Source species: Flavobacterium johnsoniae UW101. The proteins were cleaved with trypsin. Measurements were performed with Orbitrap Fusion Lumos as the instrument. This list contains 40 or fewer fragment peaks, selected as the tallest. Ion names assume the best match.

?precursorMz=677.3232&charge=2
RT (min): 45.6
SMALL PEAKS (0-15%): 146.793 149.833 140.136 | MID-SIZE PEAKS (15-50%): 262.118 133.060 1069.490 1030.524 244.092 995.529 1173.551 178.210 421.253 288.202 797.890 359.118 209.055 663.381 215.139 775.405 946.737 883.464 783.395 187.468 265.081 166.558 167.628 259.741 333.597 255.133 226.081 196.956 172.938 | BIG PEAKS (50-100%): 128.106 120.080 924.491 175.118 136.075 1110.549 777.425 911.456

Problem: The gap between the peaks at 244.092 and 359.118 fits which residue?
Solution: A residue mass of 115.027, that of aspartate (D), matches the observed gap of 115.026.

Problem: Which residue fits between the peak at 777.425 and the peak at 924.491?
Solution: The gap equals 147.066 and corresponds to phenylalanine (F), which has a residue mass of 147.068.

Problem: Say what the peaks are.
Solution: immonium F at 120.080, y1+ at 175.118, b2-H2O+ at 226.081, b2+ at 244.092, b3+ at 359.118, y3+ at 421.253, y5+ at 663.381, y6+ at 777.425, y7+ at 924.491, y8+ at 995.529, y9+ at 1110.549

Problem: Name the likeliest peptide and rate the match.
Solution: DQDAFNEIFVR, 99%

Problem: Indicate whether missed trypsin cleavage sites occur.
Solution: Count: 0.